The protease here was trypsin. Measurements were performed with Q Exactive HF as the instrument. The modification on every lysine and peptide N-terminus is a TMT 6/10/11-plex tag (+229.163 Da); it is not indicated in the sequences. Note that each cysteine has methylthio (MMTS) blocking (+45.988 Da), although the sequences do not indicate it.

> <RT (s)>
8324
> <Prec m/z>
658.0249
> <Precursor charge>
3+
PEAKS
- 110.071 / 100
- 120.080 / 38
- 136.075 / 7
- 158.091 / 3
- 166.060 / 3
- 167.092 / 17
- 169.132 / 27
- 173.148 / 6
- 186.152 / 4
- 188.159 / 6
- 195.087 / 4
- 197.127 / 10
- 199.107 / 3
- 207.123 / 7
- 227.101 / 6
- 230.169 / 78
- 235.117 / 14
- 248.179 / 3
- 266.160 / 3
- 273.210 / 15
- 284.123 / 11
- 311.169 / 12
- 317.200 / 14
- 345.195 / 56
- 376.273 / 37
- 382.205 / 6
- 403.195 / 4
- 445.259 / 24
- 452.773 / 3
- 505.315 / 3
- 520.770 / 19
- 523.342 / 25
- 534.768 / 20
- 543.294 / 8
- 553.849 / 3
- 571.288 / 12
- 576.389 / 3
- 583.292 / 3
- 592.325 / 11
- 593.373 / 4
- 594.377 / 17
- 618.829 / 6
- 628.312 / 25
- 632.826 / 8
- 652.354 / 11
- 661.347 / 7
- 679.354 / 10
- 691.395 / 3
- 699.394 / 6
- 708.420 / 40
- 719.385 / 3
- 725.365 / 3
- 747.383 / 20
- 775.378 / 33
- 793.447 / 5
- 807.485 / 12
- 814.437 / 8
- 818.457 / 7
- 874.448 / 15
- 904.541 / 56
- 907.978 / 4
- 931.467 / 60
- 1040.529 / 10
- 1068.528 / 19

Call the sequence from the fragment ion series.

Precursor m/z 658.0249 at 3+ works out to 1971.053 Da neutral mass.

y ladder, starting at 19.018 for water plus a proton, read from the C-terminus:
y1 376.273: +357.255 = K(+229.16)
y2 523.342: +147.069 = F
y3 594.377: +71.035 = A
y4 708.420: +114.043 = N
y5 807.485: +99.065 = V
y6 904.541: +97.056 = P
What remains between the final y ion and the whole peptide (MH+)? 1067.52 = residues left unassigned

Stepping through the b ions from the N-terminus, beginning from a proton (1.007):
b1 345.195: +344.188 = D with the terminal +229.16
b3 571.288: +226.093 = a gap consistent with E + P
b4 628.312: +57.024 = G
b5 775.378: +147.066 = F
b6 874.448: +99.070 = V
b7 931.467: +57.019 = G
b8 1068.528: +137.061 = H

These steps get as far as D[226.093 Da]GFVGHPVNAFK, leaving the gaps open.

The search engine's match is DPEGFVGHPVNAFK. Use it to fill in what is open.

PE accounts for the 226.093 gap (calc. 226.095).
Whole peptide: calculated 1971.062 Da, measured 1971.053.

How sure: 0.99
Matched peaks:
- immonium H, 110.07
- immonium F, 120.08
- int GH-CO, 167.09
- int PV-CO, 169.13
- int GH, 195.09
- int PV, 197.13
- int PE-CO, 199.11
- int HP-CO, 207.12
- int PE, 227.10
- cleaved tag, 230.17
- int HP, 235.12
- int PEG, 284.12
- int PVN, 311.17
- a1, 317.20
- b1, 345.20
- y1, 376.27
- int PVNA, 382.21
- y6++, 452.77
- y2, 523.34
- b8++, 534.77
- a3, 543.29
- b3, 571.29
- b9++, 583.29
- y3, 594.38
- b4, 628.31
- b10++, 632.83
- p-NH3+++, 652.35
- y4-NH3, 691.40
- y4, 708.42
- b12++, 725.37
- a5, 747.38
- b5, 775.38
- y5, 807.49
- y13++, 814.44
- b6, 874.45
- y6, 904.54
- b7, 931.47
- a8, 1040.53
- b8, 1068.53